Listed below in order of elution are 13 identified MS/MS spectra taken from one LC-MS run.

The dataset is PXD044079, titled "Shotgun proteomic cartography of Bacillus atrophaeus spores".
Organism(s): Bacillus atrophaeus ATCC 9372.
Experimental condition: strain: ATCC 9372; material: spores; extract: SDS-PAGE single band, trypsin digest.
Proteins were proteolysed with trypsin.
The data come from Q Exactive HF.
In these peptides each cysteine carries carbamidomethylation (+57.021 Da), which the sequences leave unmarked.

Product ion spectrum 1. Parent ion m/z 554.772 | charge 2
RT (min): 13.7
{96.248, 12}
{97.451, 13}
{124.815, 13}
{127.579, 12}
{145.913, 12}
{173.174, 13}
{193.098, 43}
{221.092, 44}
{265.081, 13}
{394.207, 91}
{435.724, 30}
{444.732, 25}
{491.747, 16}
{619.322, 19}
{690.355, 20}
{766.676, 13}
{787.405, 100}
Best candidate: GYTPADSNKR
P(correct): 0.90
Peak annotations: {"619.322": "y5", "690.355": "y6", "787.405": "y7", "394.207": "y7^2+", "444.732": "y8^2+", "221.092": "b2", "435.724": "y8-H2O^2+", "193.098": "a2"}

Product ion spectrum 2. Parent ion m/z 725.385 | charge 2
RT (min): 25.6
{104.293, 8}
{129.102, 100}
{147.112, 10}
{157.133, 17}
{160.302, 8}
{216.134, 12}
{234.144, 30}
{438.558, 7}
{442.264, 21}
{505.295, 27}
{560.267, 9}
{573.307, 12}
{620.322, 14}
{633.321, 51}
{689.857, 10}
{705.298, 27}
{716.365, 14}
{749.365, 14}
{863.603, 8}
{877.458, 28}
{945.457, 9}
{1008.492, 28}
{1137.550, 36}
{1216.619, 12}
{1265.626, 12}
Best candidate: ALKEMKEDGTLSK
P(correct): 0.99
Peak annotations: {"147.112": "y1", "234.144": "y2", "505.295": "y5", "620.322": "y6", "749.365": "y7", "877.458": "y8", "1008.492": "y9", "1137.550": "y10", "1265.626": "y11", "633.321": "y11^2+", "689.857": "y12^2+", "442.264": "b4", "573.307": "b5", "945.457": "b8", "1216.619": "b11", "129.102": "y1-H2O", "216.134": "y2-H2O", "560.267": "y10-H2O^2+", "157.133": "a2"}

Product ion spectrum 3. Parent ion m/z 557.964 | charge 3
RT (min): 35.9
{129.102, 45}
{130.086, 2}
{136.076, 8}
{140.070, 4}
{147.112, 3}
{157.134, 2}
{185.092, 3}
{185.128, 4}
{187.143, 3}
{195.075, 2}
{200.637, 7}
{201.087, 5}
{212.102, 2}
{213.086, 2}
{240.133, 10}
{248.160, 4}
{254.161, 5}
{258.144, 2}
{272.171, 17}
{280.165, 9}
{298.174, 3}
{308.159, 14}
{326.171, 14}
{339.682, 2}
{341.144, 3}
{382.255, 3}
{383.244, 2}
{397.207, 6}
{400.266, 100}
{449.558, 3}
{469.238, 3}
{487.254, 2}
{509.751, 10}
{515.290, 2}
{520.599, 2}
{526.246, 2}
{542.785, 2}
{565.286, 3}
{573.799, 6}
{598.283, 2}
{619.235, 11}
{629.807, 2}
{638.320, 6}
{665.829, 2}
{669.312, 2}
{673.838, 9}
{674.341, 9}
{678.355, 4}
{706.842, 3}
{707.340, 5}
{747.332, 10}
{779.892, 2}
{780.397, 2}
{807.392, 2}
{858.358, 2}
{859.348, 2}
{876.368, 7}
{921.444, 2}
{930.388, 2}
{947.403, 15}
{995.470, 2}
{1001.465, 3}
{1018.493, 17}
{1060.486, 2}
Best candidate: IKQSMHENLTIETK
P(correct): 0.90
Peak annotations: {"147.112": "y1", "248.160": "y2", "542.785": "y9^2+", "779.892": "y13^2+", "129.102": "y1-H2O", "130.086": "y1-NH3", "706.842": "y12-H2O^2+", "707.340": "y12-NH3^2+", "780.397": "y13^2+ iso1"}

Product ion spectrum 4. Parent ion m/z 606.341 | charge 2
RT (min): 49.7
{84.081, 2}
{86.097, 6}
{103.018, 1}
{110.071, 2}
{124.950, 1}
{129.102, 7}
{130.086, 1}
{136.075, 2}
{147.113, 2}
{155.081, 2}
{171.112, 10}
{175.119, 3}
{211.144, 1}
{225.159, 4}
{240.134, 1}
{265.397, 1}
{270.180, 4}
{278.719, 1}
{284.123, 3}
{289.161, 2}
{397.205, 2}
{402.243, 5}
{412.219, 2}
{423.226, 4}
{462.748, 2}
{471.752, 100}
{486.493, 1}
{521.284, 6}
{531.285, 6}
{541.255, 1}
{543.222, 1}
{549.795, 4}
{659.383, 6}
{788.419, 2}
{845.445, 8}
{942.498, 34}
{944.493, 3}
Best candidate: IGVPGEKELGGR
P(correct): 0.99
Peak annotations: {"175.119": "y1", "289.161": "y3", "402.243": "y4", "531.285": "y5", "659.383": "y6", "788.419": "y7", "845.445": "y8", "423.226": "y8^2+", "942.498": "y9", "471.752": "y9^2+", "521.284": "y10^2+", "549.795": "y11^2+", "171.112": "b2", "270.180": "b3", "462.748": "y9-H2O^2+", "397.205": "b8-NH3^2+", "155.081": "internal PG", "284.123": "internal PGE", "412.219": "internal PGEK", "84.081": "immonium K-NH3", "86.097": "immonium L/I"}

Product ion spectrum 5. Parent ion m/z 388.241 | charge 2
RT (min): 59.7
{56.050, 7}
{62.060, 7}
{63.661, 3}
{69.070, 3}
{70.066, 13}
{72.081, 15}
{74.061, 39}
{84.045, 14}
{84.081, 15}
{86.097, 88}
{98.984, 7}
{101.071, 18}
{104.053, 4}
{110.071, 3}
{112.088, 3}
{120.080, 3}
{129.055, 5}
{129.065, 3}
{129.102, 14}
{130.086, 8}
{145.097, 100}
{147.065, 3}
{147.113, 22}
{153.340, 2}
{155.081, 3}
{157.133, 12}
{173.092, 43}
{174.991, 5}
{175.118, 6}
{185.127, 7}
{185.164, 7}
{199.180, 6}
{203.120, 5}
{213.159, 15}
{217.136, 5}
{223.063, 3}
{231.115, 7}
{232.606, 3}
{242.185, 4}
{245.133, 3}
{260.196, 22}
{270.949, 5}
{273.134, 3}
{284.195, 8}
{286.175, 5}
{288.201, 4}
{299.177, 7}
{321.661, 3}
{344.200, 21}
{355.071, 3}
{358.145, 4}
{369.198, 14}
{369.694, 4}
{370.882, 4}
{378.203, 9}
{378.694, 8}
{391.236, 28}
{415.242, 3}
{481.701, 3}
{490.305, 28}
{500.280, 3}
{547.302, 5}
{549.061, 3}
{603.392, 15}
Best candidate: TAIVMLK
P(correct): 0.99
Peak annotations: {"147.113": "y1", "260.196": "y2", "391.236": "y3", "490.305": "y4", "603.392": "y5", "173.092": "b2", "286.175": "b3", "129.102": "y1-H2O", "130.086": "y1-NH3", "242.185": "y2-H2O", "155.081": "b2-H2O", "74.061": "a1", "145.097": "a2", "157.133": "internal AI-CO", "185.127": "internal AI", "185.164": "internal IV-CO", "203.120": "internal VM-CO", "213.159": "internal IV", "217.136": "internal ML-CO", "231.115": "internal VM", "245.133": "internal ML", "284.195": "internal AIV", "344.200": "internal IVM", "72.081": "immonium V", "84.081": "immonium K-NH3", "86.097": "immonium L/I", "104.053": "immonium M"}

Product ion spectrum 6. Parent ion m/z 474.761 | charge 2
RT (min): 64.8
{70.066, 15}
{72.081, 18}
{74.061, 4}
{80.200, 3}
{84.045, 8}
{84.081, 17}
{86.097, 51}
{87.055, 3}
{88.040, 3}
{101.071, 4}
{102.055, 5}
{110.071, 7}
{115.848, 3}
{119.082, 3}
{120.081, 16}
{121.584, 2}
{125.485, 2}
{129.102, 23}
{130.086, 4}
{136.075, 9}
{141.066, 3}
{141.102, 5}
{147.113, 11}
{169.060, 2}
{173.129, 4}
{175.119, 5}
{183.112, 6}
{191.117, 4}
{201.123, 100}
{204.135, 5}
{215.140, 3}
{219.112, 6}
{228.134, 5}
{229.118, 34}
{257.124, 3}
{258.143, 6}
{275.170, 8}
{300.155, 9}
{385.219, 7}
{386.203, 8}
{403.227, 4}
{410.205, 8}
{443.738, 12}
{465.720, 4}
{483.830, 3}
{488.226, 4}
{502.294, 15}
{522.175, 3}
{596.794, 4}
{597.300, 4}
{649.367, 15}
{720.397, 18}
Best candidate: DLAFVQQK
P(correct): 0.99
Peak annotations: {"147.113": "y1", "275.170": "y2", "403.227": "y3", "502.294": "y4", "649.367": "y5", "720.397": "y6", "229.118": "b2", "300.155": "b3", "129.102": "y1-H2O", "130.086": "y1-NH3", "258.143": "y2-NH3", "385.219": "y3-H2O", "386.203": "y3-NH3", "88.040": "a1", "201.123": "a2", "191.117": "internal AF-CO", "219.112": "internal AF", "228.134": "internal VQ", "257.124": "internal QQ", "72.081": "immonium V", "84.045": "immonium Q-NH3", "84.081": "immonium K-NH3", "86.097": "immonium L/I", "101.071": "immonium Q", "120.081": "immonium F"}

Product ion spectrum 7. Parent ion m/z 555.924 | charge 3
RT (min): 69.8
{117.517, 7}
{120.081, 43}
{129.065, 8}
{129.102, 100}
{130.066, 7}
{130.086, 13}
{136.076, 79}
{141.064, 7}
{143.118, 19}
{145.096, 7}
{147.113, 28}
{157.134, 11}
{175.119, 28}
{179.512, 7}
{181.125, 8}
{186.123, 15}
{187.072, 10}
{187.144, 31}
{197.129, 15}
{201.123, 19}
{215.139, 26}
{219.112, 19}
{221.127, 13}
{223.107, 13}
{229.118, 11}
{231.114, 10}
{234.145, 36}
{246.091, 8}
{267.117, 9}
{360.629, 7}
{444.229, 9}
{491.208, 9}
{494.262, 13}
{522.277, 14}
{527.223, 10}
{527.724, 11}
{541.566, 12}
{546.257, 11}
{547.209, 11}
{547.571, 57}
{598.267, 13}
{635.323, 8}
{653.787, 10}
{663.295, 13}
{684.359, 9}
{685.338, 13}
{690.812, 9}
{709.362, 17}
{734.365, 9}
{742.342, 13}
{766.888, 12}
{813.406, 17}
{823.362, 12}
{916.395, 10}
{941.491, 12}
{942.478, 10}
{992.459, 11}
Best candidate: ELVEAAHDFCPYSK
P(correct): 0.90
Peak annotations: {"147.113": "y1", "234.145": "y2", "494.262": "y4", "916.395": "y7", "527.223": "y8^2+", "598.267": "y10^2+", "129.102": "y1-H2O", "130.086": "y1-NH3", "653.787": "y11-H2O^2+", "215.139": "a2", "120.081": "immonium F", "136.076": "immonium Y", "527.724": "y8^2+ iso1"}

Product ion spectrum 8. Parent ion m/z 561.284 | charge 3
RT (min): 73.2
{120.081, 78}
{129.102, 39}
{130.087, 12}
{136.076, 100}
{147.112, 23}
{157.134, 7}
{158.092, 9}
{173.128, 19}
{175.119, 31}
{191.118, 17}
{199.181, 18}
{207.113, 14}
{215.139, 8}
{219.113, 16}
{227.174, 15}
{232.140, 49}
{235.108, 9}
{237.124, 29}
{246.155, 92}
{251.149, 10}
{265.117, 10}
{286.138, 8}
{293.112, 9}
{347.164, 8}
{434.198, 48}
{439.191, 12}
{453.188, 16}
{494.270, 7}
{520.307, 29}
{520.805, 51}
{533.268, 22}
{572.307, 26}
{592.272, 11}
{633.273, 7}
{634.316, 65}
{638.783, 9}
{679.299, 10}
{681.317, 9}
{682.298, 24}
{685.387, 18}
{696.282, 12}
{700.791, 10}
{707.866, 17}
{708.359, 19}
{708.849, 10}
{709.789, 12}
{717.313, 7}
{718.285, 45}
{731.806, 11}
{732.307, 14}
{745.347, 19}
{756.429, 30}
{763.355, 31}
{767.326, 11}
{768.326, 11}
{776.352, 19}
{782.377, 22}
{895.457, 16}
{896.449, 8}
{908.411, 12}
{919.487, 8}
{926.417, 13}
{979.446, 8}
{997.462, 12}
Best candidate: DKGVTAIAYETVSDGR
P(correct): 0.99
Peak annotations: {"175.119": "y1", "232.140": "y2", "347.164": "y3", "434.198": "y4", "533.268": "y5", "634.316": "y6", "763.355": "y7", "926.417": "y8", "997.462": "y9", "572.307": "b6", "685.387": "b7", "756.429": "b8", "919.487": "b9", "158.092": "y1-NH3", "745.347": "y7-H2O", "908.411": "y8-H2O", "979.446": "y9-H2O", "136.076": "immonium Y"}

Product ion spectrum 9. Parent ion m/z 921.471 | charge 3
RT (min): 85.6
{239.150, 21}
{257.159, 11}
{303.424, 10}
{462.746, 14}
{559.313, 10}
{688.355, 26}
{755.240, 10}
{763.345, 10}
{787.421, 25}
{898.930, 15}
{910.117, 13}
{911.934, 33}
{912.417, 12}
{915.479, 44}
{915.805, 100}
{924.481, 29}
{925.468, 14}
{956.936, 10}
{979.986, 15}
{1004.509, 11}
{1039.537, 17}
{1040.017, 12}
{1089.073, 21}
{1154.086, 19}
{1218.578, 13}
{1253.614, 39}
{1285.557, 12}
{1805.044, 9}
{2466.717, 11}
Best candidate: QKAEEVAGNDRDLDLALHVEAEAIR
P(correct): 0.90
Peak annotations: {"559.313": "y5", "688.355": "y6", "787.421": "y7", "924.481": "y8", "462.746": "y8^2+", "1039.537": "y19^2+", "1089.073": "y20^2+", "1253.614": "y23^2+", "257.159": "b2", "239.150": "b2-H2O", "979.986": "b18-NH3^2+", "915.479": "precursor-H2O^3+", "915.805": "precursor-NH3^3+"}

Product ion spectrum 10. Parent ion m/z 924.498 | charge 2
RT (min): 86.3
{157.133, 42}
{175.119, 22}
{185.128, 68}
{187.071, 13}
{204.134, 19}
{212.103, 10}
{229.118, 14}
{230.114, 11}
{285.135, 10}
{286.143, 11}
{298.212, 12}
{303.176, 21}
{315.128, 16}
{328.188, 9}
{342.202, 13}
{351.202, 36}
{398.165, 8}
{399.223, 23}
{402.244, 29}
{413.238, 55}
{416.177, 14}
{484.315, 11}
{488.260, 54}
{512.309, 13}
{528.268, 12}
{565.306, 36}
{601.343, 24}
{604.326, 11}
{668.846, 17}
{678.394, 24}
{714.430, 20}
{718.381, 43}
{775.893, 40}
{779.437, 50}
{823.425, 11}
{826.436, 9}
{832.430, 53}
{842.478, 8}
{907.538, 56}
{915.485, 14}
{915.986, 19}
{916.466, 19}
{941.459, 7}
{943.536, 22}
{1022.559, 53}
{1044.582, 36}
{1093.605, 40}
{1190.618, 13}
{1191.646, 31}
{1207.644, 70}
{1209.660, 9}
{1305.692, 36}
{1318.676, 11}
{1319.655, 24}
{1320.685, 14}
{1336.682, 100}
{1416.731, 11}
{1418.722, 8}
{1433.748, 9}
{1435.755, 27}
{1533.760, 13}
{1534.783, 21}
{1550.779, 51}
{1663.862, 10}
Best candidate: ALIDVENADKTLYVQR
P(correct): 0.99
Peak annotations: {"175.119": "y1", "303.176": "y2", "402.244": "y3", "565.306": "y4", "678.394": "y5", "779.437": "y6", "907.538": "y7", "1022.559": "y8", "1093.605": "y9", "1207.644": "y10", "604.326": "y10^2+", "1336.682": "y11", "668.846": "y11^2+", "1435.755": "y12", "718.381": "y12^2+", "1550.779": "y13", "775.893": "y13^2+", "1663.862": "y14", "832.430": "y14^2+", "185.128": "b2", "298.212": "b3", "413.238": "b4", "512.309": "b5", "826.436": "b8", "941.459": "b9", "1190.618": "y10-NH3", "1318.676": "y11-H2O", "1319.655": "y11-NH3", "1418.722": "y12-NH3", "1533.760": "y13-NH3", "823.425": "y14-H2O^2+", "157.133": "a2", "484.315": "a5", "915.485": "precursor-H2O^2+", "915.986": "precursor-NH3^2+", "229.118": "internal ID", "328.188": "internal IDV", "342.202": "internal LID"}
Likely also present: GEQTQNFTTQIIHFGK (2+), giving b2 187.071, y2 204.134, b3 315.128, y3 351.202, b4 416.177, y4 488.260, y5 601.343, y6 714.430, y8 943.536, y9 1044.582, y10 1191.646, y11 1305.692, y12 1433.748

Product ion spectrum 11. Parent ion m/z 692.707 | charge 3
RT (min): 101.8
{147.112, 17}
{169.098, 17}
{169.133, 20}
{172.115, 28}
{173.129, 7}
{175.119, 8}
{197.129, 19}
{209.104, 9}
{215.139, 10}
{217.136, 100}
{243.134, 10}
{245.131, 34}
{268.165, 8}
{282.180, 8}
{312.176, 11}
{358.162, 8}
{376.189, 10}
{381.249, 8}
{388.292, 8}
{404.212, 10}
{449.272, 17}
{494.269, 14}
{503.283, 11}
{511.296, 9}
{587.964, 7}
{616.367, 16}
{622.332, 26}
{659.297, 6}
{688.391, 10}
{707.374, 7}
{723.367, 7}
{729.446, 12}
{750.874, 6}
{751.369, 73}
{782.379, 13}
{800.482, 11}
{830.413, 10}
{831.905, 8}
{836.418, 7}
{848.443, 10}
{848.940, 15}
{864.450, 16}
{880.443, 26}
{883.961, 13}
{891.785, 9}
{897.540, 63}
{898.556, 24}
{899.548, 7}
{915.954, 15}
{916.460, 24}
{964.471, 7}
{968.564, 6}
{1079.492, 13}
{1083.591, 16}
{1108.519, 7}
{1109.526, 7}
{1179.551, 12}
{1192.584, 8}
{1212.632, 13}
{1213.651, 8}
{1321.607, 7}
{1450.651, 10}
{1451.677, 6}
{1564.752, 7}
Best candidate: HALTAQEIEDAPAIIVAADK
P(correct): 0.99
Peak annotations: {"147.112": "y1", "404.212": "y4", "503.283": "y5", "616.367": "y6", "729.446": "y7", "800.482": "y8", "897.540": "y9", "449.272": "y9^2+", "968.564": "y10", "1083.591": "y11", "1212.632": "y12", "209.104": "b2", "494.269": "b5", "622.332": "b6", "751.369": "b7", "376.189": "b7^2+", "864.450": "b8", "1108.519": "b10", "1179.551": "b11", "243.134": "y5-H2O^2+", "282.180": "internal PAI", "1109.526": "b10 iso1"}

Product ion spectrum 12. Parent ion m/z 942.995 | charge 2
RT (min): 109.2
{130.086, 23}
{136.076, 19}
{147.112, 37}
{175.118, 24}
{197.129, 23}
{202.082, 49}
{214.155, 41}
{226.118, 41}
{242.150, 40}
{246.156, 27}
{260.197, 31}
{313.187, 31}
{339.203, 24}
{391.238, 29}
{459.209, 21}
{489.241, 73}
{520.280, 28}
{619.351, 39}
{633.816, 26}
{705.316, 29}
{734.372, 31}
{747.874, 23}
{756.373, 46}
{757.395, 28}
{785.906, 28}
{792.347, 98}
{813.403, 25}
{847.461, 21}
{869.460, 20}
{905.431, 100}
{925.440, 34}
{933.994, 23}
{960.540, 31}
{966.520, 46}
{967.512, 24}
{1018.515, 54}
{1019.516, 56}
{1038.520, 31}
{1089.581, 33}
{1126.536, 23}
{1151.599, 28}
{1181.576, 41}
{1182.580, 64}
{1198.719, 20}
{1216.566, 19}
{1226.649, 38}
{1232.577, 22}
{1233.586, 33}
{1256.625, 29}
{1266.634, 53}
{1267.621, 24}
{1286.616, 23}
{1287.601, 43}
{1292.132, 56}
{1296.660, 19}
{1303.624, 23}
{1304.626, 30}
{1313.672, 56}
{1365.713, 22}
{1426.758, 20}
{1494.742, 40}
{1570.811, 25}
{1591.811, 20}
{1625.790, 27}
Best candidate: SNLGSLSHELLDVEMLK
P(correct): 0.99
Peak annotations: {"147.112": "y1", "260.197": "y2", "391.238": "y3", "520.280": "y4", "619.351": "y5", "734.372": "y6", "847.461": "y7", "960.540": "y8", "1089.581": "y9", "1226.649": "y10", "1313.672": "y11", "1426.758": "y12", "757.395": "y13^2+", "1570.811": "y14", "785.906": "y14^2+", "202.082": "b2", "925.440": "b9", "1038.520": "b10", "1151.599": "b11", "1266.634": "b12", "633.816": "b12^2+", "1365.713": "b13", "1494.742": "b14", "747.874": "b14^2+", "1625.790": "b15", "813.403": "b15^2+", "130.086": "y1-NH3", "1296.660": "y11-NH3", "933.994": "precursor-H2O^2+"}
Likely also present: QLAFISDREGDAPQLYILSTDGGEAR (3+), giving y1 175.118, b2 242.150, y2 246.156, b3 313.187, y5 489.241, y7 705.316, y8 792.347, y9 905.431, y10 1018.515, y11 1181.576, b12 1303.624

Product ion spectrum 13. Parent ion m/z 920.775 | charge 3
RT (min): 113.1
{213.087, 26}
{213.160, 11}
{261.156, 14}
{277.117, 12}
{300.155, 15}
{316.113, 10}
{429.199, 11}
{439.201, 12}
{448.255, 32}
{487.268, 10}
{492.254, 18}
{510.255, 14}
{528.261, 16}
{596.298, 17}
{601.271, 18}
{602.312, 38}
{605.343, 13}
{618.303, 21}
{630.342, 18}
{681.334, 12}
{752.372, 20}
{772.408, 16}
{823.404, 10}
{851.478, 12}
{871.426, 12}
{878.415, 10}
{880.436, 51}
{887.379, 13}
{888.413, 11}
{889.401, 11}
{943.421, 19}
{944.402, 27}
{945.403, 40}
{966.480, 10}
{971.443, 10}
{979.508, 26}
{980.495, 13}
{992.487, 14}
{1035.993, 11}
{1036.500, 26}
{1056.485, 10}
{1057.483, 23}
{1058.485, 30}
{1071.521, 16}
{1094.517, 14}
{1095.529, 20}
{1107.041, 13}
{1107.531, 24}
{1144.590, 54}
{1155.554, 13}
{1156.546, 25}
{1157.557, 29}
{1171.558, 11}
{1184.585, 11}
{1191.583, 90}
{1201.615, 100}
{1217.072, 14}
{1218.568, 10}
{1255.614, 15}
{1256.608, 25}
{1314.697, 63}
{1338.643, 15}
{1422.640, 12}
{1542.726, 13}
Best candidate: TKWAMPEM[Oxidation]NIGFFPDVGAACFLNK
P(correct): 0.98
Peak annotations: {"261.156": "y2", "681.334": "y5", "752.372": "y6", "823.404": "y7", "880.436": "y8", "979.508": "y9", "1094.517": "y10", "1191.583": "y11", "596.298": "y11^2+", "1338.643": "y12", "1542.726": "y14", "487.268": "b4", "618.303": "b5", "1218.568": "b10", "1422.640": "b12", "601.271": "b5-NH3"}